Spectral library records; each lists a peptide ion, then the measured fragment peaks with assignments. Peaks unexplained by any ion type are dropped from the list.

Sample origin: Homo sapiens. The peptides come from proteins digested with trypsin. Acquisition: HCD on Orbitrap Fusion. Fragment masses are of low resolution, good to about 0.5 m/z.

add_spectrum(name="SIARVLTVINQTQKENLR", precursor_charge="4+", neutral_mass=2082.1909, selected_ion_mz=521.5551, data=[
    (173.2,44,"a2"),
    (175.2,5,"y1"),
    (201.2,9,"b2"),
    (402.4,5,"y3"),
    (428.4,7,"b4"),
    (527.5,10,"b5"),
    (531.4,9,"y4"),
    (566.0,34,"y9^2"),
    (613.7,12,"y10-18^2 or y10-17^2"),
    (622.7,62,"y10^2"),
    (628.7,100,"y16^3"),
    (640.5,17,"b6"),
    (659.4,11,"y5"),
    (672.2,19,"y11^2"),
    (722.6,15,"y12^2"),
    (741.6,12,"b7"),
    (787.5,9,"y6"),
    (812.6,4,"a8"),
    (840.6,10,"b8"),
    (888.5,12,"y7"),
    (1016.6,4,"y8"),
    (1017.6,3,"y8 M+1"),
    (1113.6,2,"y9-17"),
    (1114.6,1,"y9-17 M+1"),
    (1130.7,6,"y9"),
    (1131.7,3,"y9 M+1"),
    (1243.8,2,"y10"),
    (1244.8,1,"y10 M+1")
])
Probability correct: 99%